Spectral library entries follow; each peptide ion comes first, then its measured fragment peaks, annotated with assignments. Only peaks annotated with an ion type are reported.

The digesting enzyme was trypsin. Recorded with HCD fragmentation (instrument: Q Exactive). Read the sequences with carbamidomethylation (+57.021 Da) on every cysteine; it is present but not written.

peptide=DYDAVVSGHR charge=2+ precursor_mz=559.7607
136.0750(18.7)(Y immonium) 143.1169(9.3)(int AV-CO) 158.0918(3.5)(y1-NH3+) 171.1120(3.7)(int AV) 175.1182(29.0)(y1+)
187.0705(9.1)(int DA) 251.1015(100.0)(a2+) 279.0958(30.7)(b2+) 286.1383(13.3)(int DAV) 369.1977(10.3)(y3+)
376.1112(3.9)(b3-H2O+) 394.1230(48.6)(b3+) 456.2291(43.4)(y4+) 465.1585(33.0)(b4+) 555.2974(80.4)(y5+)
564.2234(11.2)(b5+) 654.3663(42.8)(y6+) 725.4025(32.1)(y7+) 840.4301(53.0)(y8+)
Estimated confidence: secure